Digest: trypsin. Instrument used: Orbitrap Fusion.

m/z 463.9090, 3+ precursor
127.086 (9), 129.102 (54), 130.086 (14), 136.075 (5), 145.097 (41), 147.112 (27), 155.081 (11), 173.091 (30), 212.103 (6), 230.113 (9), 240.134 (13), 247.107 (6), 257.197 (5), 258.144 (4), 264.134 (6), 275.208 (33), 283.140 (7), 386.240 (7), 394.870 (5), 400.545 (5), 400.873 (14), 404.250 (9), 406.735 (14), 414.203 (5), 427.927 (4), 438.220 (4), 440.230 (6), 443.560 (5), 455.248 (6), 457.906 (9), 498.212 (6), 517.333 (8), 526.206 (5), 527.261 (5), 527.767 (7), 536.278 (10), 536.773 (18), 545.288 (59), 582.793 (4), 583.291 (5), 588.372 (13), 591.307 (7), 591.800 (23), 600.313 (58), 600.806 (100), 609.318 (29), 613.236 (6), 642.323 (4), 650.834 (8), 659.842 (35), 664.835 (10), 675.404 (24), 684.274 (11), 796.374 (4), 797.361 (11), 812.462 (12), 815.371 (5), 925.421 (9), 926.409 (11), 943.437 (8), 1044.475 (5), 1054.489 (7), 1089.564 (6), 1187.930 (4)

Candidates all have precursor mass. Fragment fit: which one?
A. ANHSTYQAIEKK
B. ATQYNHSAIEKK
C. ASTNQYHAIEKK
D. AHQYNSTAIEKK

Select B (ATQYNHSAIEKK).

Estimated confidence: confident
Assignments: 147.112 is y1, 275.208 is y2, 404.250 is y3, 517.333 is y4, 588.372 is y5, 675.404 is y6, 812.462 is y7, 406.735 is y7²⁺, 1089.564 is y9, 545.288 is y9²⁺, 609.318 is y10²⁺, 659.842 is y11²⁺, 440.230 is y11³⁺, 173.091 is b2, 129.102 is y1-H2O, 130.086 is y1-NH3, 257.197 is y2-H2O, 386.240 is y3-H2O, 536.278 is y9-H2O²⁺, 536.773 is y9-NH3²⁺, 600.313 is y10-H2O²⁺, 600.806 is y10-NH3²⁺, 650.834 is y11-H2O²⁺, 155.081 is b2-H2O, 283.140 is b3-H2O, 145.097 is a2, 457.906 is prec-H2O³⁺, 212.103 is TQ-H2O internal, 230.113 is TQ internal, 240.134 is EK-H2O internal, 258.144 is EK internal, 136.075 is Y immonium